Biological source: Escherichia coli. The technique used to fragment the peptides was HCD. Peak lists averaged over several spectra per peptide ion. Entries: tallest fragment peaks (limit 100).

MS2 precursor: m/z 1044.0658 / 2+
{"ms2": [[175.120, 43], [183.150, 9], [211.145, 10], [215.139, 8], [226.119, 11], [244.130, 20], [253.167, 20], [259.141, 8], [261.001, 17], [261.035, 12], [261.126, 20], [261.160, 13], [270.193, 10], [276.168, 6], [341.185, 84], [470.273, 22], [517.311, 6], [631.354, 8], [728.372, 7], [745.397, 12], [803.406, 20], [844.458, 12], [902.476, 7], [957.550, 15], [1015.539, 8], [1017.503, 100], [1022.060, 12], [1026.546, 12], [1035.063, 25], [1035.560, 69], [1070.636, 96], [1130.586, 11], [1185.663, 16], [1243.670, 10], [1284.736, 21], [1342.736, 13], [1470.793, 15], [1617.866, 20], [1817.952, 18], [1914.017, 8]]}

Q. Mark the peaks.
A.
175.120 → y1
276.168 → y2
517.311 → y5
631.354 → y6
745.397 → y7
844.458 → y8
957.550 → y9
1070.636 → y10
1185.663 → y11
1284.736 → y12
1470.793 → y14
1617.866 → y15
1817.952 → y17
270.193 → b2
470.273 → b4
803.406 → b7
902.476 → b8
1017.503 → b9
1130.586 → b10
1243.670 → b11
1342.736 → b12
259.141 → y2-NH3
728.372 → y7-NH3
253.167 → b2-NH3
1035.063 → prec-H2O 2+
1035.560 → prec-NH3 2+
215.139 → internal IT

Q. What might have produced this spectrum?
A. IRAEFGEVDILVNNAGITR (very strong)

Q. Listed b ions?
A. b2, b4, b7, b8, b9, b10, b11 and b12.